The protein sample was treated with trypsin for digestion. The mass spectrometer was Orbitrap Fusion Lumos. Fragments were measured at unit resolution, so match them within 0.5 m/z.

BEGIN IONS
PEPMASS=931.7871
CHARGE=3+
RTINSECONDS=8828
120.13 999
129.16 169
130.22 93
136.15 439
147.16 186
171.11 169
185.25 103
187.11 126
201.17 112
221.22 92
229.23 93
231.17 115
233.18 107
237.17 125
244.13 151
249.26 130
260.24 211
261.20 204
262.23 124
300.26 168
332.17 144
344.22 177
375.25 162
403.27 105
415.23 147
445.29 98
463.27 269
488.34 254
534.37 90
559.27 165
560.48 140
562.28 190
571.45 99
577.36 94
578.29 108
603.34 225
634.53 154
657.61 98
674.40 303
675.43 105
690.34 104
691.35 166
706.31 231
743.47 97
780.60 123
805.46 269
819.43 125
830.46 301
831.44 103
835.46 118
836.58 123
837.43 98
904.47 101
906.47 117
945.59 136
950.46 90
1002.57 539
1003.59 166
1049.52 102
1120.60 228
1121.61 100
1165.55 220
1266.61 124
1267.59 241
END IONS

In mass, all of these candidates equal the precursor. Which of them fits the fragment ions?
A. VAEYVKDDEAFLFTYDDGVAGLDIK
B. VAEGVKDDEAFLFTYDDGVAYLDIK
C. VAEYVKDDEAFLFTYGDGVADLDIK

Choice C, VAEYVKDDEAFLFTYGDGVADLDIK. The number of matched b and y ions is 21 for A, 8 for B and 25 for C.

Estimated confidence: 99%
Peak assignments:
120.13	imm. F
1002.57	y10
136.15	imm. Y
674.40	y6
830.46	y8
463.27	b4
805.46	b7
488.34	y4
1267.59	b11 or b23²⁺
1120.60	b10
603.34	y5
1165.55	y11
260.24	y2
562.28	b5
147.16	y1
129.16	y1-H2O
171.11	b2
300.26	b3
1003.59	y10 13C
375.25	y3
945.59	y9
1266.61	y12
675.43	y6 13C
403.27	b7²⁺
690.34	b6
831.44	y8 13C
1049.52	b9
1121.61	b10 13C
445.29	b4-H2O
534.37	a5